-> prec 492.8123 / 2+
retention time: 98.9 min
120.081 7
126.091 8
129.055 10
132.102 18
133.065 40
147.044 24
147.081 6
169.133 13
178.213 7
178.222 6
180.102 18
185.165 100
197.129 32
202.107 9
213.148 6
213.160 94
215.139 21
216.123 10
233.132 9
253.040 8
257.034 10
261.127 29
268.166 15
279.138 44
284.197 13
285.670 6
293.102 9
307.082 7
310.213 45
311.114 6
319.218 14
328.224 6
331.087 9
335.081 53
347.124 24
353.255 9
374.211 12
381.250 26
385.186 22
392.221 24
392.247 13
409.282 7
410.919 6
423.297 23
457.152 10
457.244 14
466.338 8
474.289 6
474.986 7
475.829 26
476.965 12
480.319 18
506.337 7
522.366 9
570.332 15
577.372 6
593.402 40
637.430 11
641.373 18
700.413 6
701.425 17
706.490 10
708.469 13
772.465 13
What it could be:
* VLAPVILM[Oxidation]L	0.99
Modifications: oxidation on M8
Elemental formula: C47H85N9O11S
Calculated monoisotopic mass: 983.6089 Da
Bond coverage: 7 of 8
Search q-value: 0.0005
Taxon: Homo sapiens
Precursor neutral mass: 983.610 Da
Stretches of unproven order: V1-L2
Peak annotations: [(185.165, "a2"), (213.160, "b2"), (310.213, "internal-PVI"), (279.138, "y2"), (593.402, "b6"), (261.127, "y2-H2O"), (381.250, "b4"), (392.221, "y3"), (423.297, "internal-PVIL"), (215.139, "y2-CH4SO"), (132.102, "y1"), (480.319, "b5"), (701.425, "y6"), (570.332, "internal-PVILM[Oxidation]"), (268.166, "internal-APV"), (708.469, "y7-CH4SO"), (284.197, "b3"), (772.465, "y7"), (374.211, "y3-H2O"), (637.430, "y6-CH4SO"), (706.490, "b7"), (353.255, "a4"), (328.224, "y3-CH4SO")]

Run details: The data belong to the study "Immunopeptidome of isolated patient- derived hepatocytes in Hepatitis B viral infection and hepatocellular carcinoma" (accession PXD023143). Taxonomy: Homo sapiens. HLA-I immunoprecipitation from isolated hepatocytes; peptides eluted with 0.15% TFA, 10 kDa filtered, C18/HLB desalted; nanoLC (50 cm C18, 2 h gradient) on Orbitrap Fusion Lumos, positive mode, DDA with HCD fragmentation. Sample conditions: extract: HLA-I bound peptides (immunoprecipitation). Which protease was used? None; the peptides were measured undigested. Instrument: Orbitrap Fusion Lumos, HCD.